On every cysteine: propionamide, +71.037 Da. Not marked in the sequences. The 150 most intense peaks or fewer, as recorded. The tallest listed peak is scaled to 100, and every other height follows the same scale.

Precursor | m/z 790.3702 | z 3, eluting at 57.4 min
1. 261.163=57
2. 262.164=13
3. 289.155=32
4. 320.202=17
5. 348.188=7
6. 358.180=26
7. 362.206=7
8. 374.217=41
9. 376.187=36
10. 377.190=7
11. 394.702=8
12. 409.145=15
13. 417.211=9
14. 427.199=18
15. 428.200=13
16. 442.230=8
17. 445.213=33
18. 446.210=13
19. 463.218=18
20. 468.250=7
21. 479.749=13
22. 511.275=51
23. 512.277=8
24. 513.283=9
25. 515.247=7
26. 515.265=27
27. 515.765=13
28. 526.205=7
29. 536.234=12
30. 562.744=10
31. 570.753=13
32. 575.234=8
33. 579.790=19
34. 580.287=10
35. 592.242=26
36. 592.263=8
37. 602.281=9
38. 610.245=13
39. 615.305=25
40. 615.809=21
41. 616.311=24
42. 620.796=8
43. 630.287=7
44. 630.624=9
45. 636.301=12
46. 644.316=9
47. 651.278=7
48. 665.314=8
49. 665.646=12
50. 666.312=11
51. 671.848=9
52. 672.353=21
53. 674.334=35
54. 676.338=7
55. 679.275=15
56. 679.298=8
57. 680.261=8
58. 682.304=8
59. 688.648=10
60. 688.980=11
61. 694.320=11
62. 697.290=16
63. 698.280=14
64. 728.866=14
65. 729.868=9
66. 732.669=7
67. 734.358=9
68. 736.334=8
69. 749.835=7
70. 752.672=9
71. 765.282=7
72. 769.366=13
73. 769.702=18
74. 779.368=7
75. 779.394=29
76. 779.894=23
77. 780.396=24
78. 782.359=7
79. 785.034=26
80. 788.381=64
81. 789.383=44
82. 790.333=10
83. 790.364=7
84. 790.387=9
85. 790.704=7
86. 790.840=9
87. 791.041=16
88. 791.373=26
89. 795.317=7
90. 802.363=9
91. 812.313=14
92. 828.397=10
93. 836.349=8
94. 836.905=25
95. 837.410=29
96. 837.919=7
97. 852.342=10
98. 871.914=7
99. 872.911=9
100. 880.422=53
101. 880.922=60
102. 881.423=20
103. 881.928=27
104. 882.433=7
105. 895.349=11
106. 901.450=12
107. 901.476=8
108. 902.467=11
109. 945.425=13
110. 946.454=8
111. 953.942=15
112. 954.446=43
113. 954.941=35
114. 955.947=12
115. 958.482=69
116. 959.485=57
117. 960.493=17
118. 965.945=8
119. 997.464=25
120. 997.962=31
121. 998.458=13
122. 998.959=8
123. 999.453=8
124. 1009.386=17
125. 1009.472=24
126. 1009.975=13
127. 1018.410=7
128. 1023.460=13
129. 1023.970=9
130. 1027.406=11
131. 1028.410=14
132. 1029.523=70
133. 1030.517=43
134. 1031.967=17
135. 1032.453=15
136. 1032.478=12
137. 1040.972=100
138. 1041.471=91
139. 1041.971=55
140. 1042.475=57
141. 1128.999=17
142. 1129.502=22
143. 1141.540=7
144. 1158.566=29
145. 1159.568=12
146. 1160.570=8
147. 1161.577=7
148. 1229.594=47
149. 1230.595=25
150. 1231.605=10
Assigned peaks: 374.217: y3, 511.275: y4, 674.334: y5, 788.381: y6, 958.482: y8, 479.749: y8²⁺, 1029.523: y9, 515.265: y9²⁺, 1158.566: y10, 579.790: y10²⁺, 1229.594: y11, 615.305: y11²⁺, 671.848: y12²⁺, 728.866: y13²⁺, 779.394: y14²⁺, 836.905: y15²⁺, 880.422: y16²⁺, 688.980: y19³⁺, 697.290: b6, 812.313: b7, 1027.406: b9, 1141.540: y10-NH3, 828.397: y15-NH3²⁺, 592.242: b5-H2O, 679.275: b6-H2O, 895.349: b8-H2O, 1009.386: b9-H2O, 790.364: precursor³⁺, 512.277: y4+i, 515.765: y9²⁺+i, 580.287: y10²⁺+i, 615.809: y11²⁺+i, 616.311: y11²⁺+2i, 779.894: y14²⁺+i, 780.396: y14²⁺+2i, 789.383: y6+i, 790.387: y6+2i, 790.704: precursor³⁺+i, 791.041: precursor³⁺+2i, 791.373: precursor³⁺+3i, 837.410: y15²⁺+i, 837.919: y15²⁺+2i, 880.922: y16²⁺+i, 881.423: y16²⁺+2i, 881.928: y16²⁺+3i, 959.485: y8+i, 960.493: y8+2i, 1028.410: b9+i, 1030.517: y9+i, 1159.568: y10+i, 1160.570: y10+2i, 1161.577: y10+3i, 1230.595: y11+i, 1231.605: y11+2i
Assignment: (+27.99)-LYSSMSDTNLAEAGLNYHAQR
ID confidence: 40%
Alternatives: LYS(+27.99)SMSDTNLAEAGLNYHAQR, 20%; LYSS(+27.99)MSDTNLAEAGLNYHAQR, 20%
Positional isomers that this scan does not fully resolve.
Precursor neutral mass: 2368.089 Da

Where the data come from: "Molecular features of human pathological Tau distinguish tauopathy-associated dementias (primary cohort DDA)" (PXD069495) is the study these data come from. Sample: Homo sapiens. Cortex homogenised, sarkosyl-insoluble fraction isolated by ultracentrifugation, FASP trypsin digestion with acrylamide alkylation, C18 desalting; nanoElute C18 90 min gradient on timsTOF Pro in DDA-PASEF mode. Digestion was done with trypsin. Mass spectrometer used: timsTOF Pro.